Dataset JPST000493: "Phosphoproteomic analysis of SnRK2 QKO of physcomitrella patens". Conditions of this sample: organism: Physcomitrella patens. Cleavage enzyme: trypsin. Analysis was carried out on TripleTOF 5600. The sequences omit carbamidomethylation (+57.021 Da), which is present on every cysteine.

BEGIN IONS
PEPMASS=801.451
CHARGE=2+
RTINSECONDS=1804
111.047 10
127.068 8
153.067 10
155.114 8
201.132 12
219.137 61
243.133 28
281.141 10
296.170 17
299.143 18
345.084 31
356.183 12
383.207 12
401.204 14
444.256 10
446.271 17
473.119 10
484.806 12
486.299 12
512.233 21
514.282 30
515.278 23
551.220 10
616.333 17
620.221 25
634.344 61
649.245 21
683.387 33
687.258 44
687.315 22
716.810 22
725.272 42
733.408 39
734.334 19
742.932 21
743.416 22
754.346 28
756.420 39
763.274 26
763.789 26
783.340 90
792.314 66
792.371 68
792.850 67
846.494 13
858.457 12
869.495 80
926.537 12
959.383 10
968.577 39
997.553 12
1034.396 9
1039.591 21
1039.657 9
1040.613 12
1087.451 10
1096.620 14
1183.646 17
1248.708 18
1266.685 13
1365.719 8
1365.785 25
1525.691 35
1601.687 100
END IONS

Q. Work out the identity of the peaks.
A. y2 +TV (219.137), y7 (634.344), y8 +V (733.408), y9 +I (846.494), b4 (401.204), b5 +I (514.282), b7 +LE (756.420), b8 +I (869.495), b9 +V (968.577), b10 +A (1039.591), b11 +G (1096.620), b12 +S (1183.646), y7-H2O (616.333), b13-H2O (1266.685), b14-H2O (1365.785)

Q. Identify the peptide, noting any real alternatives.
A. ITGEILEIVAGSTVTV (99%)

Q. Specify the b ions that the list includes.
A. b4, b5, b7, b8, b9, b10, b11 and b12.

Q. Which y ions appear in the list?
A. y2, y7, y8 and y9.